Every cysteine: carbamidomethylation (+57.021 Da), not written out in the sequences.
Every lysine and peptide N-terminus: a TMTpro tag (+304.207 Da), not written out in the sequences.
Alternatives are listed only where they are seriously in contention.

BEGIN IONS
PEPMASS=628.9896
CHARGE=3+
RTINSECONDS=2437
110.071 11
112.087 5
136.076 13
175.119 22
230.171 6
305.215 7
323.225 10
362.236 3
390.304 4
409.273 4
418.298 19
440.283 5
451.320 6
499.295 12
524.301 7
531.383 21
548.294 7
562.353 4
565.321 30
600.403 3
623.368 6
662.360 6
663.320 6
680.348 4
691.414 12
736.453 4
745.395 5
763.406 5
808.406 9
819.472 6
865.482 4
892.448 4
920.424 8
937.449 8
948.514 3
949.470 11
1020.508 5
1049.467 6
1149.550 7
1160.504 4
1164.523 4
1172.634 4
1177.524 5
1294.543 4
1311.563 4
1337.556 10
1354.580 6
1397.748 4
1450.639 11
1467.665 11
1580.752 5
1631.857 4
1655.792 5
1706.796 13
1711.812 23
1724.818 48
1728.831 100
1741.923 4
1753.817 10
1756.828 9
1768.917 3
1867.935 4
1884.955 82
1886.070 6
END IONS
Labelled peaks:
175.119  y1
565.321  y4
680.348  y5
808.406  y6
937.449  y7
1354.580  y10
1467.665  y11
418.298  b1
531.383  b2
691.414  b3
819.472  b4
948.514  b5
548.294  y4-NH3
663.320  y5-NH3
920.424  y7-NH3
1049.467  y8-NH3
1177.524  y9-NH3
1337.556  y10-NH3
1450.639  y11-NH3
390.304  a1
1884.955  precursor
112.087  imm. R-NH3
136.076  imm. Y
305.215  intact tag
Peptide call: ILCQEEQDAYRR
Confidence in the match: 99%
Modifications: only the fixed ones
Elemental formula: C73[13C]7H130N22[15N]2O26S
Mass error: -0.8 ppm
Share of listed intensity explained: 45%
Protein match: Lys-63-specific deubiquitinase BRCC36 (Brcc3, B2RYM5)
Position in protein: 213-224
Taxon: Rattus norvegicus
Measured neutral mass: 1883.947 Da

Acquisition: Sample origin: Rattus norvegicus. Sample details: material: hippocampus; time: young adult (8 weeks old at start); tmt mix: ethanol gavage and water gavage rats; fraction: 22. Proteolysis: trypsin. Measurements were performed with Q Exactive HF as the instrument.